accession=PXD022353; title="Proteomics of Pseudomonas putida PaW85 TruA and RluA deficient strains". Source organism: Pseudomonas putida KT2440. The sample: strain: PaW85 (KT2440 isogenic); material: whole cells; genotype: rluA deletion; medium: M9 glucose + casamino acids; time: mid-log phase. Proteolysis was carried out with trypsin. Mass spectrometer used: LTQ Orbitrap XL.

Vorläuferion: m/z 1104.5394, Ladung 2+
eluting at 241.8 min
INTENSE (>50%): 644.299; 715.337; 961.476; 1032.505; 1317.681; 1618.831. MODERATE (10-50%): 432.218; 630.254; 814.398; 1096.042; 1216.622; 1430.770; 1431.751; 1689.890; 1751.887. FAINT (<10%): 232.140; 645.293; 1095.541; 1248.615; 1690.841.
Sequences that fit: {"QFNEAGMLTLAAFVAPDAEGR": "99%"}
Modified residues: none
Chemical formula: C97H150N26O31S
Share of listed intensity explained: 89%
Cleavages seen: 12 of 20
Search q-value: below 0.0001
From protein: Sulfate adenylyltransferase subunit 1 (cysNC, Q88NA8)
Position in protein: 532-552
Species: Pseudomonas putida
Peak identities: 232.140 y2+ | 432.218 y4+ | 644.299 y6+ | 715.337 y7+ | 814.398 y8+ | 961.476 y9+ | 1032.505 y10+ | 1216.622 y12+ | 1317.681 y13+ | 1430.770 y14+ | 1618.831 y16+ | 1689.890 y17+ | 630.254 b6-NH3+ | 1095.541 precursor-H2O++ | 1096.042 precursor-NH3++